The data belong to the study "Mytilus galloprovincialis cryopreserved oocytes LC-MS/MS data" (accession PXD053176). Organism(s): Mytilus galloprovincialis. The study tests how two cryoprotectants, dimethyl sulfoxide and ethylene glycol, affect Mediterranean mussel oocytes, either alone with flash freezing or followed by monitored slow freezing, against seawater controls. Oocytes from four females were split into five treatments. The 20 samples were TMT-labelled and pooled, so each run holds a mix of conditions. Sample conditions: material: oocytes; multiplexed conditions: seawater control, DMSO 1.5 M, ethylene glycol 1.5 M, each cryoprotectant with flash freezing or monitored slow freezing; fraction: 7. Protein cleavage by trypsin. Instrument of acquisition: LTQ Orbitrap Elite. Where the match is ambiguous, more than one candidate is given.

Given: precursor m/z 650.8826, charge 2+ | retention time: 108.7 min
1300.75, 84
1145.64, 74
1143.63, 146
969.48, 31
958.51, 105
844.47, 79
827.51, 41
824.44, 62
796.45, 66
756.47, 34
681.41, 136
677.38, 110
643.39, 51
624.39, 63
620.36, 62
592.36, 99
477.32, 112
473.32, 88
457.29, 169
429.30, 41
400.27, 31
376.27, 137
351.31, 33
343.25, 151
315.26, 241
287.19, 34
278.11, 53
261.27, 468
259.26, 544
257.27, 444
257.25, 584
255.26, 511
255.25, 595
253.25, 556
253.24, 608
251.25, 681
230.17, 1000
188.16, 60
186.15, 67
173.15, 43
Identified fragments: 376.27 y1 +K(+229.16), 477.32 y2 +T, 624.39 y3 +F, 681.41 y4 +G, 844.47 y5 +Y, 958.51 y6 +N, 343.25 b1 +(+229.16)-I, 457.29 b2 +N, 620.36 b3 +Y, 677.38 b4 +G, 824.44 b5 +F, 315.26 a1, 429.30 a2, 592.36 a3, 796.45 a5, 1300.75 prec, 230.17 tag ion
Likeliest peptide: (+229.16)-INYGFTK(+229.16)
P(correct): 99%
Chemical formula: C56[13C]8H99N11[15N]2O15 | Calculated monoisotopic mass: 1299.7593 Da | Error: -6.6 ppm | Explained intensity: 32% | Order not fixed by the main ion series: none